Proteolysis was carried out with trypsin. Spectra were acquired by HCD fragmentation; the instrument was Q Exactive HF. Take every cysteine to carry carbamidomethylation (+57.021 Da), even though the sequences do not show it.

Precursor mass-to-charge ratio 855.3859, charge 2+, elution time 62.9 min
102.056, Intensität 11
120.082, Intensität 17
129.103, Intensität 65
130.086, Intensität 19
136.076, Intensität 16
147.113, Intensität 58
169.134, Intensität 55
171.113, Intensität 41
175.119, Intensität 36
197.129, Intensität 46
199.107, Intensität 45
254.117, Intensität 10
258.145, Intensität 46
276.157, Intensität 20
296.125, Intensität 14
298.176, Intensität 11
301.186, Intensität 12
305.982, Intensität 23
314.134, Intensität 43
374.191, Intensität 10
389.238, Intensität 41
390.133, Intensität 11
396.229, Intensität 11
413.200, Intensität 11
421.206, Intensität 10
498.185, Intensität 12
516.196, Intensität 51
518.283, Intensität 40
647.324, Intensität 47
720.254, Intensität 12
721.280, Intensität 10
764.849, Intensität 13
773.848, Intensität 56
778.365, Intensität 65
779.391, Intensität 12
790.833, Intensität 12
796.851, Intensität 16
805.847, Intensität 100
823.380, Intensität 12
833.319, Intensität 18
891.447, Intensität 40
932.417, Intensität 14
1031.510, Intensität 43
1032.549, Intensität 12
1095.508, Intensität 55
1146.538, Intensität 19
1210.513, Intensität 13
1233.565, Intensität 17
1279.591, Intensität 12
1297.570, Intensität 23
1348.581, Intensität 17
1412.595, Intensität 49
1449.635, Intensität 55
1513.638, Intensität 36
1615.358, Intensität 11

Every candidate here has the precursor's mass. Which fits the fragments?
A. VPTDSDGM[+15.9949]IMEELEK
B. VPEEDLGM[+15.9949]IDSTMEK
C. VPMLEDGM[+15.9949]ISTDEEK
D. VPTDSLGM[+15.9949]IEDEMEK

Choice A (VPTDSDGM[+15.9949]IMEELEK).

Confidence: secure
Peak identities:
ion	m/z
y1	147.113
y2	276.157
y3	389.238
y4	518.283
y5	647.324
y6	778.365
y7	891.447
y9	1095.508
y11	1297.570
y12	1412.595
y13	1513.638
y14^2	805.847
b2	197.129
b3	298.176
b4	413.200
b9	932.417
y1-H2O	129.103
y1-NH3	130.086
y2-H2O	258.145
y9-CH4SO	1031.510
y10-CH4SO	1146.538
y11-CH4SO	1233.565
y13-CH4SO	1449.635
y14-CH4SO^2	773.848
y14-H2O^2	796.851
a2	169.134
internal-PT-CO	171.113
internal-PT	199.107
internal-PTD-H2O	296.125
internal-PTD	314.134
internal-MEE	390.133
internal-PTDSD	516.196
E immonium	102.056